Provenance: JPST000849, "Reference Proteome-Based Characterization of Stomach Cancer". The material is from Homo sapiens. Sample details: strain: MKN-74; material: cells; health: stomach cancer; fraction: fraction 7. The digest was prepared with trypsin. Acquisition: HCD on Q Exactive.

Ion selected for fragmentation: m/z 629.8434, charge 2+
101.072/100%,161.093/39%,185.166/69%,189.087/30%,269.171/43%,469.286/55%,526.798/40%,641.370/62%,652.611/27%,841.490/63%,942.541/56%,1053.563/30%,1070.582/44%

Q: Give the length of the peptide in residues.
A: Peptide length = 12 residues.

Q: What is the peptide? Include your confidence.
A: TSQTSLTASINK[Label:13C(6)15N(2)], 99%

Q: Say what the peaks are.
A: imm(Q) at 101.072; y8 at 841.490; y6 at 641.370; y9 at 942.541; y4 at 469.286; y10 at 1070.582; y2 at 269.171; y10-H2O^2 at 526.798; a2 at 161.093; y10-NH3 at 1053.563; b2 at 189.087

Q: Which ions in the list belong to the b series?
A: b2.

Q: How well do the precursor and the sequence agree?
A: The theoretical m/z is 629.8401, which gives an error of +5.3 ppm.